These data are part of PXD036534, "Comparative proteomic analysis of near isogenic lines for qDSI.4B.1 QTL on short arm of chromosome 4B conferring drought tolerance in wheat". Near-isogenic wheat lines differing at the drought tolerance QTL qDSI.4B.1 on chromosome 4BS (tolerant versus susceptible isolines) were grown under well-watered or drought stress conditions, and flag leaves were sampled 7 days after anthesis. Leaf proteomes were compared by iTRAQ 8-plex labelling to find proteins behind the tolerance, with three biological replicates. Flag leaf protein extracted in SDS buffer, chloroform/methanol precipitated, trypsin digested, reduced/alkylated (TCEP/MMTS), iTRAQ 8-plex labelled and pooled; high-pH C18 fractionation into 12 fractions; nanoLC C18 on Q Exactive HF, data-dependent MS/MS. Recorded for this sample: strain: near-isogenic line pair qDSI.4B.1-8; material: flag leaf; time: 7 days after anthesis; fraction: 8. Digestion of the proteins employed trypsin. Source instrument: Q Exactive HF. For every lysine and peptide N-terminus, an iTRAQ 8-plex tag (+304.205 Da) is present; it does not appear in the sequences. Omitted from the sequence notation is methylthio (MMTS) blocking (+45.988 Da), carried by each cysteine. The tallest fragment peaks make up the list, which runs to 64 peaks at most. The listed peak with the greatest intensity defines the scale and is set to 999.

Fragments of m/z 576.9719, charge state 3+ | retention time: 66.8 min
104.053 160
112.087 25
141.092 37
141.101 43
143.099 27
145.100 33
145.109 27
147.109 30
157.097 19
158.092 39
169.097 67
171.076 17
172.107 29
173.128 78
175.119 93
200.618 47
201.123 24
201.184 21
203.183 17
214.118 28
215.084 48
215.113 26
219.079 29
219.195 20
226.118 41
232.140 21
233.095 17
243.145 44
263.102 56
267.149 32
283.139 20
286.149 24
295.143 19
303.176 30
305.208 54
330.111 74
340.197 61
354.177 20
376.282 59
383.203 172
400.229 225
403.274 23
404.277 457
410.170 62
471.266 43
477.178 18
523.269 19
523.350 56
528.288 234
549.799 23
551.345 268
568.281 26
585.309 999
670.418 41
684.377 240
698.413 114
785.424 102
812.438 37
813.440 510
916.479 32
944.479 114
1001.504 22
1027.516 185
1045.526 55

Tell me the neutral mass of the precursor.
Evaluating 3 × (m/z − 1.00728) gives 1727.894 Da.

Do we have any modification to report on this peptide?
No modifications to list.

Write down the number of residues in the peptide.
A total of 14 residues.

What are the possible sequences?
VFFDMTVGGAPAGR
Estimated confidence: 99%
Competing matches: none

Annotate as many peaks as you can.
| m/z | ion |
|---|---|
| 585.309 | y7 |
| 813.440 | b4 |
| 404.277 | b1 |
| 551.345 | b2 |
| 684.377 | y8 |
| 528.288 | y6 |
| 400.229 | y4 |
| 1027.516 | b6-H2O |
| 383.203 | y4-NH3 |
| 104.053 | imm(M) |
| 698.413 | b3 |
| 944.479 | b5 |
| 785.424 | y9 |
| 175.119 | y1 |
| 173.128 | internal TV-CO |
| 169.097 | internal AP |
| 410.170 | internal FFD |
| 376.282 | a1 |
| 263.102 | internal FD |
| 523.350 | a2 |
| 1045.526 | b6 |
| 215.084 | internal MT-H2O |
| 200.618 | y4++ |
| 471.266 | y5 |
| 141.101 | internal AP-CO |
| 670.418 | a3 |
| 226.118 | internal GAP |
| 158.092 | y1-NH3 |
| 267.149 | internal FF-CO |
| 303.176 | y3 |
| 214.118 | internal VGG |
| 215.113 | y2-NH3 |
| 568.281 | y7-NH3 |
| 112.087 | imm(R-NH3) |
| 201.123 | internal TV |
| 286.149 | y3-NH3 |
| 232.140 | y2 |
| 283.139 | internal GGAP |
| 295.143 | internal FF |
| 157.097 | internal VG |
| 233.095 | internal MT |

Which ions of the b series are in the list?
b1, b2, b3, b4, b5 and b6.

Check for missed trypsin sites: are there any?
None were missed.

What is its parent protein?
Peptidyl-prolyl cis-trans isomerase (LOC123131889, Q93W25), residues 6 to 19; the same sequence is also encoded elsewhere (other genes: 2).

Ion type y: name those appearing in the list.
y1, y2, y3, y4, y5, y6, y7, y8 and y9.